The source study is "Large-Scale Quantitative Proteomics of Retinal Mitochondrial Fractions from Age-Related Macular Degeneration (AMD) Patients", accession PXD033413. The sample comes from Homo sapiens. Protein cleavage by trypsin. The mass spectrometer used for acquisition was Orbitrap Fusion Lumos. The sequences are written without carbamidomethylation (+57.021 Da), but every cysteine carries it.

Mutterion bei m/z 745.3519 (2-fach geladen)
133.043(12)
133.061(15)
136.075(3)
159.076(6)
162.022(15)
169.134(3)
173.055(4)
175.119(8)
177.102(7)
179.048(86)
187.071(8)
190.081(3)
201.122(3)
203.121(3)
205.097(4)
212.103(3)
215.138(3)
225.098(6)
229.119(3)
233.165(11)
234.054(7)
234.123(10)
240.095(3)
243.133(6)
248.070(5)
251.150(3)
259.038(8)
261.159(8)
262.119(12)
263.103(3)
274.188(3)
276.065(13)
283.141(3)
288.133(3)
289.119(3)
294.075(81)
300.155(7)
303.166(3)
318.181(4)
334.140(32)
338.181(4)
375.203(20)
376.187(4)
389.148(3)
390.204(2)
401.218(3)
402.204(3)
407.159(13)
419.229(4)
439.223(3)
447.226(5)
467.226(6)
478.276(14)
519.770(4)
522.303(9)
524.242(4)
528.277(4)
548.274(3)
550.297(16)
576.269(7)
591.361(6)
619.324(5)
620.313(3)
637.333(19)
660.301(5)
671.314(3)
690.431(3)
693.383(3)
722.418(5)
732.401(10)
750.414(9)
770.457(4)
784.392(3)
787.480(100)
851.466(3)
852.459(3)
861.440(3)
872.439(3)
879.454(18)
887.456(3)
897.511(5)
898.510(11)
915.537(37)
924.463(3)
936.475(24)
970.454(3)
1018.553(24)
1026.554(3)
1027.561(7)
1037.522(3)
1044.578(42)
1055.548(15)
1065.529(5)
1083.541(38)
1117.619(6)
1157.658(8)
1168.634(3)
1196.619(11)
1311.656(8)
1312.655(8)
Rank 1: GELLHSLEGFLDC
P(correct): 99%
Close rivals: nothing close
PTMs: only the fixed ones
Formula: C65H100N16O22S
Monoisotopic mass: 1488.6919 Da
Intensity explained: 48%
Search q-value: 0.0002
Source protein: Band 3 anion transport protein (SLC4A1, P02730)
Location: 305-317
Taxon: Homo sapiens
Precursor neutral mass: 1488.689 Da
Peak assignments: immonium C(cam) (133.043), a2 (159.076), y1 (179.048), b2 (187.071), y2-H2O (276.065), y2 (294.075), b3 (300.155), int. GFL (318.181), int. EGF (334.140), int. LHS (338.181), int. FLD (376.187), y3-H2O (389.148), y3 (407.159), int. LEGF (447.226), int. HSLE (467.226), a5 (522.303), b5 (550.297), b6-H2O (619.324), b6 (637.333), a7 (722.418), b7-H2O (732.401), b7 (750.414), a8 (851.466), b8-H2O (861.440), b8 (879.454), b9 (936.475), a10 (1055.548), b10-H2O (1065.529), b10 (1083.541), a11 (1168.634), b11 (1196.619), b12 (1311.656), b12 isotope (1312.655)